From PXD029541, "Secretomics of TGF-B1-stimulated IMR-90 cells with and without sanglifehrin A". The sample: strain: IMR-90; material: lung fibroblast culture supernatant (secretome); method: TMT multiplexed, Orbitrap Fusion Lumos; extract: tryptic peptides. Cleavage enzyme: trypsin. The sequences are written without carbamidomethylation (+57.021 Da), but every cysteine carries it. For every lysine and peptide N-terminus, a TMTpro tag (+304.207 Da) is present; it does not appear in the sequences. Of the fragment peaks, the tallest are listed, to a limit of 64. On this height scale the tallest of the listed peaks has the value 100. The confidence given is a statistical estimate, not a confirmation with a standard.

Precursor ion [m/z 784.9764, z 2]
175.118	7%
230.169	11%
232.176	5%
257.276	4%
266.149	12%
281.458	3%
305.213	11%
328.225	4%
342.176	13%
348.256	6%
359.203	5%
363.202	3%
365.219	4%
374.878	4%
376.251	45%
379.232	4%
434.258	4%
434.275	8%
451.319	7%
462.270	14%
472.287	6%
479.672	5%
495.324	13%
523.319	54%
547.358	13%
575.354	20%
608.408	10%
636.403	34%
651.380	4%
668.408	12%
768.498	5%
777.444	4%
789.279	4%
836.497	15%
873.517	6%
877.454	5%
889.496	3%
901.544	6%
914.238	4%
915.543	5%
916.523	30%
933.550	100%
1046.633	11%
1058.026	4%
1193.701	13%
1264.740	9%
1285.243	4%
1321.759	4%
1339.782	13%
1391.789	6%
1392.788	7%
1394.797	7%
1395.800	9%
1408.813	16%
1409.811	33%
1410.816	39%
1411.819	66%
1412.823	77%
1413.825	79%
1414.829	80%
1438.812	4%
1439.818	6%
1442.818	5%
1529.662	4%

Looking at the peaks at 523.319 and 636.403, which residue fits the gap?
Peak-to-peak difference 113.084; matches leucine or isoleucine (L/I), residue mass 113.084.

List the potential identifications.
AFIPPAPVLPSR
P(correct): 99%

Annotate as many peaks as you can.
175.118  y1
359.203  y3
472.287  y4
668.408  y6
836.497  y8
933.550  y9
1046.633  y10
1193.701  y11
376.251  b1
523.319  b2
636.403  b3
901.544  b6
342.176  y3-NH3
651.380  y6-NH3
915.543  y9-H2O
916.523  y9-NH3
348.256  a1
495.324  a2
608.408  a3
266.149  internal PPA
363.202  internal PPAP
365.219  internal PAPV
379.232  internal IPPA
462.270  internal PPAPV
575.354  internal PPAPVL
305.213  intact tag

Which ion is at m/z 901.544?
The annotation at m/z 901.544 is b6, which stands for the first 6 residues (AFIPPA), charge 1+.